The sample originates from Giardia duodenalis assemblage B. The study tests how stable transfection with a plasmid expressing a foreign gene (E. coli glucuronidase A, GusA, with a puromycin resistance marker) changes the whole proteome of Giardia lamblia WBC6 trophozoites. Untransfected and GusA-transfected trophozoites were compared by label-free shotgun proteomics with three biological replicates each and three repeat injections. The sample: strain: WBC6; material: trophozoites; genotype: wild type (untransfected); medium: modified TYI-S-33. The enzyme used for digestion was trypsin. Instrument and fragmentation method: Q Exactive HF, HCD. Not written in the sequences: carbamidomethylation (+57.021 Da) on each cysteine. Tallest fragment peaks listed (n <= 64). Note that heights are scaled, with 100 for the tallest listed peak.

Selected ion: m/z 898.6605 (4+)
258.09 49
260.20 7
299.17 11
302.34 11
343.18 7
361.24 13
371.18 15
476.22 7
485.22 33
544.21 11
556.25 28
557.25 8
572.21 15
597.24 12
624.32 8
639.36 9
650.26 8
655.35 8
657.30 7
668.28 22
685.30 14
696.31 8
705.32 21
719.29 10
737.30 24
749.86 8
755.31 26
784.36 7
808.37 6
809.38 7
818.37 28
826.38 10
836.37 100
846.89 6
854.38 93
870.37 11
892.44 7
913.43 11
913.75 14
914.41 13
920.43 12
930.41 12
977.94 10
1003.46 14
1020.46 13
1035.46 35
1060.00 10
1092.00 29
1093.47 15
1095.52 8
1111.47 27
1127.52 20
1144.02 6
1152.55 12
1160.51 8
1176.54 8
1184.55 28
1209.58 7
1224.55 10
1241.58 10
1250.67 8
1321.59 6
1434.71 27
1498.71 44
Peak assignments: internal-PC = 258.09, y2 = 260.20, internal-INA = 299.17, y3 = 361.24, internal-PCI = 371.18, b9^2 = 476.22, internal-PCIN = 485.22, internal-PCINA = 556.25, b5 = 597.24, y5 = 639.36, b6-H2O = 650.26, b6 = 668.28, b13-H2O^2 = 696.31, b13^2 = 705.32, b7-H2O = 737.30, y12^2 = 749.86, b7 = 755.31, y13-H2O^2 = 809.38, b8-H2O = 836.37, y14^2 = 846.89, b8 = 854.38, y23^3 = 913.43, y7 = 914.41, y15^2 = 920.43, y16^2 = 977.94, y17-CH4SO^2 = 1003.46, y17^2 = 1035.46, y18-CH4SO^2 = 1060.00, y18^2 = 1092.00, b10-H2O = 1093.47, y19-CH4SO^2 = 1095.52, b10 = 1111.47, y19^2 = 1127.52, b21-NH3^2 = 1144.02, y9 = 1160.51, y20^2 = 1184.55, b11 = 1224.55, b12-NH3 = 1321.59, y12-CH4SO = 1434.71, y12 = 1498.71
Ranked matches: {"EMAQHASVPCINALDDFGHPLQM[Oxidation]VCDFMTIK": "medium, 80%", "EMAQHASVPCINALDDFGHPLQMVCDFM[Oxidation]TIK": "very low, 20%"}
Protein match: ornithine carbamoyltransferase (QR46_4600, A0A132NMX2)
Taxon: Giardia duodenalis
Measured neutral mass: 3590.613 Da